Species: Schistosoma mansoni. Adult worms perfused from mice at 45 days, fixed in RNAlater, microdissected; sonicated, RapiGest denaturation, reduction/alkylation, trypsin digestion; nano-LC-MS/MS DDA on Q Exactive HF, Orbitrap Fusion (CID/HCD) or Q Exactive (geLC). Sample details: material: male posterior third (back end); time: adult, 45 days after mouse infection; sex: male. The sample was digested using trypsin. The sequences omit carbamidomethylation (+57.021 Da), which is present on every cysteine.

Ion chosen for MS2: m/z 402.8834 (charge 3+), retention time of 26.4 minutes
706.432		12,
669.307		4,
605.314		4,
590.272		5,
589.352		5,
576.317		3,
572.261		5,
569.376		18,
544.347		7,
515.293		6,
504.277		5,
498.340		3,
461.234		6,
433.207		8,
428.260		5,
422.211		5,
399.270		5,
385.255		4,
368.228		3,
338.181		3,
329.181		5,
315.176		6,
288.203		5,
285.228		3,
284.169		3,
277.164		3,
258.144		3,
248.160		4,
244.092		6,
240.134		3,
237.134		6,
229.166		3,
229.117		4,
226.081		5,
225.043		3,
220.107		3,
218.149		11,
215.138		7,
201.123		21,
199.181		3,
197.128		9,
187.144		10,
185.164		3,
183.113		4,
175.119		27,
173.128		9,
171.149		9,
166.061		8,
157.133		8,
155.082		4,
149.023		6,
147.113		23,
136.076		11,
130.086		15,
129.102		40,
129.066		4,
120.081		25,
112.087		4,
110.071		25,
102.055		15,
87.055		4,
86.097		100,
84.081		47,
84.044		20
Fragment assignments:
mz,ion
147.113,y1 +K
218.149,y2 +A
461.234,y4 +NE
590.272,y5 +E
504.277,b4
129.102,y1-H2O
130.086,y1-NH3
201.123,y2-NH3
329.181,y3-H2O
572.261,y5-H2O
422.211,b7-NH3++
84.044,imm. E-H2O
84.081,imm. K-NH3
86.097,imm. L/I
87.055,imm. N
102.055,imm. E
120.081,imm. F
Shortlist:
1) VKEFIENEAK, probability 98%
PTMs: none | Precursor error: -0.7 ppm | Intensity explained: 53% | Bond coverage: 5 of 9 | Protein: 6-phosphogluconate dehydrogenase, decarboxylating (A0A5K4F8U0) | Taxon: Schistosoma mansoni | Precursor neutral mass: 1205.628 Da | Stretches of unproven order: V1-F4, N7-E8